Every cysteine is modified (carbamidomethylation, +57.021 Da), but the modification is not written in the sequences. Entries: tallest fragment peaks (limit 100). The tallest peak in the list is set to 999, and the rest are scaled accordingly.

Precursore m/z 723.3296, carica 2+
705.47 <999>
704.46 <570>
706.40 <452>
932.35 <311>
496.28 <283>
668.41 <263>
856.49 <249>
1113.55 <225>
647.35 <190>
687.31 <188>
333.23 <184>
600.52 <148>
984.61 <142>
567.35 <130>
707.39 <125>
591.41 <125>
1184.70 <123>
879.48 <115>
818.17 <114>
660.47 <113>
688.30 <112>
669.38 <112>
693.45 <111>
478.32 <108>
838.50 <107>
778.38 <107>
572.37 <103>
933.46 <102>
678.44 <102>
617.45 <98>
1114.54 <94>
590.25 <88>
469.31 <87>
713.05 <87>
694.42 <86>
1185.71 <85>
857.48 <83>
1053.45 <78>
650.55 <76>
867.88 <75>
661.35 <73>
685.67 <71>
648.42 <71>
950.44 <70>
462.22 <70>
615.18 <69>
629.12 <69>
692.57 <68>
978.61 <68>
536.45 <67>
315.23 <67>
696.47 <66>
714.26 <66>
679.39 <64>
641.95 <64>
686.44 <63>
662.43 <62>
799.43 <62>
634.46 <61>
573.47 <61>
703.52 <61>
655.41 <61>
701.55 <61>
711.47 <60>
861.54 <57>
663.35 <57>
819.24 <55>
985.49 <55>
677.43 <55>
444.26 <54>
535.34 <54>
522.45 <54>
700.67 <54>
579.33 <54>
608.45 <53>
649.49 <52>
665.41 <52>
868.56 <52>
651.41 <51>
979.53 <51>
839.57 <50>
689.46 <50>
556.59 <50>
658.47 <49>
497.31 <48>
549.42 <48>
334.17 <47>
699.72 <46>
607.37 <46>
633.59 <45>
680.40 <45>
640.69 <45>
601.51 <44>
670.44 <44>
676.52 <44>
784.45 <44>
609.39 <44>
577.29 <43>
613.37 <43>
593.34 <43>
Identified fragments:
333.23	y3 +GTR
496.28	y4 +Y
567.35	y5 +A
668.41	y6 +T
799.43	y7 +M
856.49	y8 +G
984.61	y9 +Q
600.52	y11^2+ +SQ
462.22	b4
590.25	b5 +Q
647.35	b6 +G
778.38	b7 +M
879.48	b8 +T
950.44	b9 +A
1113.55	b10 +Y
315.23	y3-18
478.32	y4-18
549.42	y5-18
444.26	b4-18
572.37	b5-18
497.31	y4 iso1
648.42	b6 iso1
669.38	y6 iso1
857.48	y8 iso1
985.49	y9 iso1
1114.54	b10 iso1
Best candidate: (fo)-FASQQGMTAYGTR
Reliability: 0.85
Other candidates: something else [0.15]
Mods: formylation on the N-terminus; Chemical formula: C61H92N18O21S; Error: +2.9 ppm; Intensity explained: 31%; Protein's organism: Homo sapiens; Residues the ladder does not order: F1-A2, S3-Q4, G11-R13

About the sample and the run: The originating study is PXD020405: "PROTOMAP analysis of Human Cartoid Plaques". The material is from Homo sapiens. Sample conditions: material: carotid atherosclerotic plaque tissue; clinical group: carotid atherosclerosis; method: SDS-PAGE in-gel tryptic digest, label-free LC-MS/MS; fraction: gel band 15. Enzymatic digestion was performed using trypsin. Fragmentation technique: CID. Fragment m/z values are accurate only to about 0.5.